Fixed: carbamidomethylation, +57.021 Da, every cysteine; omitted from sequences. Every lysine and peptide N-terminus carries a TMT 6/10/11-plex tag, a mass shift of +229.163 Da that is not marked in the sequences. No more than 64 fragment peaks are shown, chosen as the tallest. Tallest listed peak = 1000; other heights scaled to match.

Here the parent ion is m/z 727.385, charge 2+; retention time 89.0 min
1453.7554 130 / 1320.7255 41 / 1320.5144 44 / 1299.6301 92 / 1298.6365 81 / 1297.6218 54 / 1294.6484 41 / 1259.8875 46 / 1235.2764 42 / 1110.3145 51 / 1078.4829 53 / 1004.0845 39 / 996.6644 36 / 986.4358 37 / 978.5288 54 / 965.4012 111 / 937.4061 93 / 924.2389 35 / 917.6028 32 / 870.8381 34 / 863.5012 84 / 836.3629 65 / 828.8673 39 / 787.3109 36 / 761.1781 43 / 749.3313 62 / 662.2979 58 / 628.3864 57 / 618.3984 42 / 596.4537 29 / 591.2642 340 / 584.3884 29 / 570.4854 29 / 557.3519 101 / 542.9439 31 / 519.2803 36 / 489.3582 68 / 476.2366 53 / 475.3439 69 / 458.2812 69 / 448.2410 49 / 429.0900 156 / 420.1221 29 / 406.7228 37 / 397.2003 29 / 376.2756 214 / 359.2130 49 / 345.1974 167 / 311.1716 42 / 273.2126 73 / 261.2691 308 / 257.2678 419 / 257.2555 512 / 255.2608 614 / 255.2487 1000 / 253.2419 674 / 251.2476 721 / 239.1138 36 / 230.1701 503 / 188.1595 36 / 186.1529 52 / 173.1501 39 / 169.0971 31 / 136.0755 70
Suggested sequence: DMDASSELK
Est. probability: 99%
Elemental formula: C55[13C]8H106N12[15N]2O22S; Monoisotopic mass: 1452.7536 Da; Matched intensity: 26%; Bond coverage: 8 of 8; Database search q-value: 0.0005; Taxon: Cyprinodon variegatus; Measured neutral mass: 1452.755 Da; Stretches of unproven order: none
Interpreted peaks: 230.1701 (whole tag), 345.1974 (b1+), 376.2756 (y1+), 448.2410 (a2+), 476.2366 (b2+), 489.3582 (y2+), 591.2642 (b3+), 618.3984 (y3+), 662.2979 (b4+), 749.3313 (b5+), 836.3629 (b6+), 863.5012 (y6+), 937.4061 (a7+), 965.4012 (b7+), 978.5288 (y7+), 1078.4829 (b8+), 1453.7554 (prec+)

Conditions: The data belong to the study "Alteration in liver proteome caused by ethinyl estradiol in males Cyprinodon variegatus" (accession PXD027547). The sample is from Cyprinodon variegatus. The sample: run type: fraction series; material: liver; sex: male; TMT mix: 5 ethinyl estradiol 100 ng/L pools and 5 solvent control (DMSO) pools; time: 7 days exposure. Enzyme: trypsin. The mass spectrometer was LTQ Orbitrap Elite.